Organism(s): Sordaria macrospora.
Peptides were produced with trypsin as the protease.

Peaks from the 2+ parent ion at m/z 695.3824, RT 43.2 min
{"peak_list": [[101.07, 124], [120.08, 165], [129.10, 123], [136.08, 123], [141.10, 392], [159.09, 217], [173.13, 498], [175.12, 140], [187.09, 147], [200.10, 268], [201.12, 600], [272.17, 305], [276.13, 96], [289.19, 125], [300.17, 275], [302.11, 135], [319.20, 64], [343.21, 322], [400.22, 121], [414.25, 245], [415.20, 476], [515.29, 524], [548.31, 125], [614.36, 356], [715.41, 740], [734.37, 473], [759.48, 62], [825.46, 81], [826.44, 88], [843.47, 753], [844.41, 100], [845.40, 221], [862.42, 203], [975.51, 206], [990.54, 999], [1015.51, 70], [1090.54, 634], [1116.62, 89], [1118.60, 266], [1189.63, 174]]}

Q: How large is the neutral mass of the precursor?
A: 1388.750 Da, the result of (m/z minus 1.00728) times 2.

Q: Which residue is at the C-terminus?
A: R = arginine.

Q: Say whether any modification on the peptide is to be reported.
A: The answer is no.

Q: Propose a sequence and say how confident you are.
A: SLAQFQTVTAPAR
Estimated probability: 0.90
Close rivals: nothing close

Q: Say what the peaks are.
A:
- 990.54: y9
- 843.47: y8
- 715.41: y7
- 201.12: b2
- 515.29: y5
- 173.13: a2
- 614.36: y6
- 343.21: y3
- 200.10: int(AQ)
- 1118.60: y10
- 414.25: y4
- 1189.63: y11
- 120.08: imm(F)
- 175.12: y1
- 101.07: imm(Q)
- 400.22: b4
- 276.13: int(QF)
- 826.44: y8-NH3
- 825.46: y8-H2O

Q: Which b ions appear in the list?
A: b2 and b4.